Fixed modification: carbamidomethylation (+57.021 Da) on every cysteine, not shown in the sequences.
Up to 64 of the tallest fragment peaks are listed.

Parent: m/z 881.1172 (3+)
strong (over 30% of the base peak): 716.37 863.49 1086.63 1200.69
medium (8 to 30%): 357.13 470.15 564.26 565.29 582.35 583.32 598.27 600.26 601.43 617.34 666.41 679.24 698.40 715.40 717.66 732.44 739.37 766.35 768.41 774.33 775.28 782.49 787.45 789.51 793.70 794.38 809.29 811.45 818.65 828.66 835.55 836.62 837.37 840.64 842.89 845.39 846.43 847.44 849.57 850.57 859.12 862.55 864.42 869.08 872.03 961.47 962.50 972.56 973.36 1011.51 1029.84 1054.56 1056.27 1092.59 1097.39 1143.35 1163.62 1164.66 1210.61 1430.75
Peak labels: b3 at 357.13 | y11²⁺ at 582.35 | b5 at 583.32 | y5 at 617.34 | b6 at 698.40 | y6-NH3 at 715.40 | y6 at 732.44 | y7 at 789.51 | y15²⁺ at 794.38 | y8 at 846.43 | y8 isotope at 847.44 | y16²⁺ at 850.57 | y9 at 961.47 | y9 isotope at 962.50 | y18²⁺ at 972.56 | y20²⁺ at 1086.63 | y10 at 1092.59 | y21²⁺ at 1143.35 | y11 at 1163.62 | y11 isotope at 1164.66 | y22²⁺ at 1200.69 | y14 at 1430.75
Rank 1: IQDILDN[Deamidated]EIRPAVAMDGGDITLDR
Est. probability: 0.35
Other possibilities: other (prob. 0.65)
Precursor neutral mass: 2640.330 Da

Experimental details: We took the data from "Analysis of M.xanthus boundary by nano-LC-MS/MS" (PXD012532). The sample derives from Myxococcus xanthus DK 1622. The sample: strain: DK1622; material: colony cells from interaction zone; medium: CTT agar (1.5%); pairing: wild type with wild type (non-boundary); genotype: wild type. Digestion protease: trypsin. The fragmentation method was CID, and the measurements were made on LTQ Orbitrap Velos. The fragment scans are low resolution (about ±0.5 m/z).